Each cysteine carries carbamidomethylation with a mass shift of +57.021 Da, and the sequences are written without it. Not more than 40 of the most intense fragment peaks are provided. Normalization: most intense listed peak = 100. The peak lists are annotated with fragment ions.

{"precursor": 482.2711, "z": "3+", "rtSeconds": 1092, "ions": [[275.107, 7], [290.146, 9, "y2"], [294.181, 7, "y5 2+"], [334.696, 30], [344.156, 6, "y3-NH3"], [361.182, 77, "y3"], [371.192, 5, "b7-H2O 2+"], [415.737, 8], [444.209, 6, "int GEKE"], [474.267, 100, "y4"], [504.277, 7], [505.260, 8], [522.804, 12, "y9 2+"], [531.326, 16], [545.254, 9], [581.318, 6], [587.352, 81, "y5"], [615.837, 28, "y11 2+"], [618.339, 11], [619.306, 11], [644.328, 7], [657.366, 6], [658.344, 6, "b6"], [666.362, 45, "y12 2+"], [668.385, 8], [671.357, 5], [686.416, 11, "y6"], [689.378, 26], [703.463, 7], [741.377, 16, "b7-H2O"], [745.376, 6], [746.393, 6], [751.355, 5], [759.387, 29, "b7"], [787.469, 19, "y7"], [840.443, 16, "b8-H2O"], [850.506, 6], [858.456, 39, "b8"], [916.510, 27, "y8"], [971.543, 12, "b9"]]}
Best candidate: LTGEKETVLLADR (99%)
Error: -1.3 ppm
Matched intensity: 74%
Protein: DNA-directed RNA polymerase subunit beta' (rpoC, Q1D7U2)
Position in protein: 599-611
Precursor neutral mass: 1443.791 Da
Residues the ladder does not order: G3-E4, D12-R13

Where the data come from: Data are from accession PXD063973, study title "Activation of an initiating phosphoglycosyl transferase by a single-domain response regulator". In terms of species, the sample is from Myxococcus xanthus DK 1622. The sample: strain: DK1622 background; material: cells. Cleaved with trypsin. Setup: Orbitrap Exploris 480, HCD.